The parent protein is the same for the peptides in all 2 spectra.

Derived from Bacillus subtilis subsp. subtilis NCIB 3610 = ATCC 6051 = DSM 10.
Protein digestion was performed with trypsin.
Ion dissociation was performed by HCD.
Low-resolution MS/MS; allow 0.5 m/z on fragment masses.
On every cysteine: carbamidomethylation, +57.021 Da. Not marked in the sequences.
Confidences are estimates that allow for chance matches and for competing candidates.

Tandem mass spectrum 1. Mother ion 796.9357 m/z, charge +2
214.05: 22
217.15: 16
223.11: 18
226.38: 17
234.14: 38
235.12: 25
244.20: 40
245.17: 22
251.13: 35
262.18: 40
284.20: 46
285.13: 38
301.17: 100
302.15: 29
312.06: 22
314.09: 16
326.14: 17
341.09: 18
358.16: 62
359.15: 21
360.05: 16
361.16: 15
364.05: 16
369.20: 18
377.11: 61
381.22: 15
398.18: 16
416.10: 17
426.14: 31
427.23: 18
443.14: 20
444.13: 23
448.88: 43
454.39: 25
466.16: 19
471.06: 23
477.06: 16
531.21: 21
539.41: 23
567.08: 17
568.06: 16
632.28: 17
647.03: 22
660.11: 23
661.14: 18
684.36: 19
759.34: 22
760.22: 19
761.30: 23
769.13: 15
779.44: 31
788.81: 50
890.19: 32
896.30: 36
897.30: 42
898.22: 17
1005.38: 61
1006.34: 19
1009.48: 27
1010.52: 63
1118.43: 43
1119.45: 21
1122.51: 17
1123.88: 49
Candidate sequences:
1) WNGLIIHVLMDGPK: high
Annotated peaks:
y(2): 244.20
y(3) or b(2): 301.17
b(3)-NH3: 341.09
b(3): 358.16
b(3) M+1: 359.15
y(4)-H2O: 398.18
y(4): 416.10
a(4): 443.14
y(8) 2+: 448.88
b(4): 471.06
y(12) 2+ or b(11) 2+: 647.03
y(6): 660.11
y(7): 759.34
y(8): 896.30
y(9): 1009.48
y(10): 1122.51

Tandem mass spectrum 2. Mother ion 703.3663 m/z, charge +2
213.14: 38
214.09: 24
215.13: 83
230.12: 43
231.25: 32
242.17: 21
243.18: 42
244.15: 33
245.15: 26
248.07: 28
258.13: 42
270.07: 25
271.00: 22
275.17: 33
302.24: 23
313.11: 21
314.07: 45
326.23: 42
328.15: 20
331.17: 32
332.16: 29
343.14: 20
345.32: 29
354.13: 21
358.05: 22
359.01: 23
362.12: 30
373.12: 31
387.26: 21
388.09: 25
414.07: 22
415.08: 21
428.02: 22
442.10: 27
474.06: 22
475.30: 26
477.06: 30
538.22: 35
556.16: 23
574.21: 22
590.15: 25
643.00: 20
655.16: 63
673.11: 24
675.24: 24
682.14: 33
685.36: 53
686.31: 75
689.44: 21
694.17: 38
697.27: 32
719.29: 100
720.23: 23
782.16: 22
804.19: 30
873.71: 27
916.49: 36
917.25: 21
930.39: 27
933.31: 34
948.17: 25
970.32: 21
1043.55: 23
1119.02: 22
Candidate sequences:
1) EITETIPM(+15.99)ISQK: high
Annotated peaks:
a(2): 215.13
b(2): 243.18
y(2): 275.17
b(3)-H2O: 326.23
y(3): 362.12
y(4): 475.30
b(5)-H2O: 556.16
b(5): 574.21
prec-H2O 2+: 694.17
y(6): 719.29
y(6) M+1: 720.23
y(8): 933.31

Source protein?
HTH-type transcriptional regulator YodB (yodB, O34844).

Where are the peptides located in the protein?
WNGLIIHVLMDGPK (20-33), EITETIPMISQK (37-48).

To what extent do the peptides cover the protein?
Together they cover 26 out of 112 residues (23%).